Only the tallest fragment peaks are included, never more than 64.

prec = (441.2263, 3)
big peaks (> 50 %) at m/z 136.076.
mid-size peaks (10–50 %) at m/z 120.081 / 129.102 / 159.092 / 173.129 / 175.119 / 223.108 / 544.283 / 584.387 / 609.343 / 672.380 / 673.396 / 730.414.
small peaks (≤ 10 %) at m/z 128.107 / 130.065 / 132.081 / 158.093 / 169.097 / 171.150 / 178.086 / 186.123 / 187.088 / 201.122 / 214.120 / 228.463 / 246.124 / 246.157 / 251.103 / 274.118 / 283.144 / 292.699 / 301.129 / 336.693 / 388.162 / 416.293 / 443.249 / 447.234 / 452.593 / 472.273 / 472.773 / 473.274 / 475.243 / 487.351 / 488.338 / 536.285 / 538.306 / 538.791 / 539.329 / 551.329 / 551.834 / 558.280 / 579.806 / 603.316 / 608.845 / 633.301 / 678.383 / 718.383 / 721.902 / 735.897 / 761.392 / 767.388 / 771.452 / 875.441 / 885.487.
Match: YSWNVKPNASR (prob. 99%)
Mods: none | Calculated monoisotopic mass: 1320.6575 Da | Precursor mass error: -0.3 ppm | Explained intensity: 50% | Cleavages seen: 8 of 10 | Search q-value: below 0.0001 | Protein's organism: Homo sapiens | Neutral mass: 1320.657 Da
Annotation: y1 175.119; y4 447.234; y5 544.283; y6 672.380; y6^2 336.693; y7 771.452; y8 885.487; y8^2 443.249; y9^2 536.285; y10^2 579.806; b2 251.103; b7 875.441; y1-NH3 158.093; a2 223.108; internal NV-CO 186.123; internal NV 214.120; internal SW-CO 246.124; internal SW 274.118; internal WN 301.129; internal SWN 388.162; imm Y 136.076; imm W 159.092

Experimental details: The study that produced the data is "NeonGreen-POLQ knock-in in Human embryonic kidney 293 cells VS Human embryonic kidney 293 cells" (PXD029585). Derived from Homo sapiens. Sample conditions: strain: HEK-293T; material: nuclear extract; extract: mNeonGreen-Trap immunoprecipitation. Enzymatic digestion was performed using trypsin. The measurements used Orbitrap Exploris 480 as the mass spectrometer and HCD for fragmentation.